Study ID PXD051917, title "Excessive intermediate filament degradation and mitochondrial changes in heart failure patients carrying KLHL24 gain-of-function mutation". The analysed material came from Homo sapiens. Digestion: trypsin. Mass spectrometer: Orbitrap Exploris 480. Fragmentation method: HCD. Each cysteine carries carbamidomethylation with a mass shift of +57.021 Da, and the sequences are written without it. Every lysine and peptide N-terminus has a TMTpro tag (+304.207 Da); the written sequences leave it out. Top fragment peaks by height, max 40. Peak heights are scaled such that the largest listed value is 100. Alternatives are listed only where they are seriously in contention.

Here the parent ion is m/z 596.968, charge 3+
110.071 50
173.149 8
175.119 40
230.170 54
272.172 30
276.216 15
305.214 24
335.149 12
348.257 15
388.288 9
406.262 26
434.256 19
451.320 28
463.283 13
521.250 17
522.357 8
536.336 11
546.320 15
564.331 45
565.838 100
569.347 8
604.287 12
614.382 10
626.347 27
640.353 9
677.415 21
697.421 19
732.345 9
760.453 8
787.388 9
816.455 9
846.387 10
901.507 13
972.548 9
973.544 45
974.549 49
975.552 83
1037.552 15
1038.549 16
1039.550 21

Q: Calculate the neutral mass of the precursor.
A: Applying (m/z − 1.00728) × 3 yields 1787.882 Da.

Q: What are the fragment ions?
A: y1 175.12, intact tag 305.21, y2 335.15, b1 406.26, b2 463.28, y4 521.25, a3 536.34, b3-H2O 546.32, b3 564.33, y10-H2O^2 604.29, b4 677.42, y6-CH4SO 732.35, b5-H2O 760.45, y7-CH4SO 846.39

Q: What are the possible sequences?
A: TGTLTTNQM[Oxidation]SVCR [0.99]

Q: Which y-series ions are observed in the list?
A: y1, y2 and y4.

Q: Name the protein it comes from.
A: Sarcoplasmic/endoplasmic reticulum calcium ATPase 2 (ATP2A2, P16615), residues 353 to 365; it is shared, with other genes numbering 1.